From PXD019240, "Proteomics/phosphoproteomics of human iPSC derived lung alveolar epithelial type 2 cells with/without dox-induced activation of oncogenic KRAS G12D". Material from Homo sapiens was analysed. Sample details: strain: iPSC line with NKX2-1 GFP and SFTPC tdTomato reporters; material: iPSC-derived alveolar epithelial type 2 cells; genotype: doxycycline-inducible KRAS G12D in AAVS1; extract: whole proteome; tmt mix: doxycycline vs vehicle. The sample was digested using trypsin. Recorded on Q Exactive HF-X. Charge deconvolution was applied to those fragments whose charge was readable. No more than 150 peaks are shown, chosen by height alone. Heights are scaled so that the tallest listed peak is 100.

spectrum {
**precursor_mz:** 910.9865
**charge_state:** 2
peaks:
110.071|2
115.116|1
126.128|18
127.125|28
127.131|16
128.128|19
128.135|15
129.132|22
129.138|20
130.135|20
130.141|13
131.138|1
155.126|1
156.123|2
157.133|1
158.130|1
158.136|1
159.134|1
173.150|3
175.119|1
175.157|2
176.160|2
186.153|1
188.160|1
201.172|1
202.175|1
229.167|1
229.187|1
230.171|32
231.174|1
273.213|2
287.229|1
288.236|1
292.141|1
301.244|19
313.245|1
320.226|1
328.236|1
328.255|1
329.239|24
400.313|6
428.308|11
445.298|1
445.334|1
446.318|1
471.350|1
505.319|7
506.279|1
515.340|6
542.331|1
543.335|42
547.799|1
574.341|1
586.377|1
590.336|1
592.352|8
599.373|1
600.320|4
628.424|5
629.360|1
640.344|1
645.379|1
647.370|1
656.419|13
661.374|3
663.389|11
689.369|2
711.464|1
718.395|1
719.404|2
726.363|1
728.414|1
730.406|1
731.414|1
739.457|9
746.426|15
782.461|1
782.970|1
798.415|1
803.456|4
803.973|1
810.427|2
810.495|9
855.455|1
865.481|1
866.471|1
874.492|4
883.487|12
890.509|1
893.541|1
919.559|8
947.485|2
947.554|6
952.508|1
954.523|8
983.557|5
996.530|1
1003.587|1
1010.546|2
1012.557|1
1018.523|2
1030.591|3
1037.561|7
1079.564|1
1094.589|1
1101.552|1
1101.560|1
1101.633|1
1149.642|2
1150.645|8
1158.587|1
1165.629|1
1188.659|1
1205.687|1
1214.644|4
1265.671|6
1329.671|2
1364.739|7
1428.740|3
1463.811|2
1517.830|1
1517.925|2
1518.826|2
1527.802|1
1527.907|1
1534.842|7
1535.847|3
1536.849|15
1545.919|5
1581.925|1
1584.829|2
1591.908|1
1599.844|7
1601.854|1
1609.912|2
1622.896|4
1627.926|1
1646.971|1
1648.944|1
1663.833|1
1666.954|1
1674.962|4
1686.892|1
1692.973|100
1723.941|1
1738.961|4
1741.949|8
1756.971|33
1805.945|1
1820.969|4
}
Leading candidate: [+229.1629]-VVDLM[+15.9949]AHM[+15.9949]ASK[+229.1629]E
Reliability: very high, 99%
Calculated mass: 1819.9578 Da
Error: +0.4 ppm
Explained intensity: 58%
Ion assignments:
  543.335 b3
  230.171 cleaved tag
  127.125 reporter
  329.239 b1
  129.132 reporter
  130.135 reporter
  129.138 reporter
  301.244 a1
  128.128 reporter
  126.128 reporter
  127.131 reporter
  746.426 y5-CH4SO
  128.135 reporter
  130.141 reporter
  656.419 b4
  883.487 y6-CH4SO
  663.389 y4
  428.308 b2
  739.457 b5-CH4SO
  810.495 b6-CH4SO
  592.352 y3
  954.523 y7-CH4SO
  505.319 y2
  400.313 a2
  947.554 b7-CH4SO
  515.340 a3
  628.424 a4
  803.456 b5
  1820.969 p
  1214.644 y9-CH4SO
  874.492 b6
  1428.740 y11-CH4SO
  1609.912 b11-CH4SO
  110.071 immonium H
  810.427 y5
  947.485 y6
  1018.523 y7
  1329.671 y10-CH4SO
  231.174 cleaved tag 13C
  1094.589 b8-CH4SO
  645.379 y4-H2O
  1101.560 y8-CH4SO
  1158.587 b8
  1165.629 b9-CH4SO
  574.341 y3-H2O
  131.138 reporter
  506.279 b7++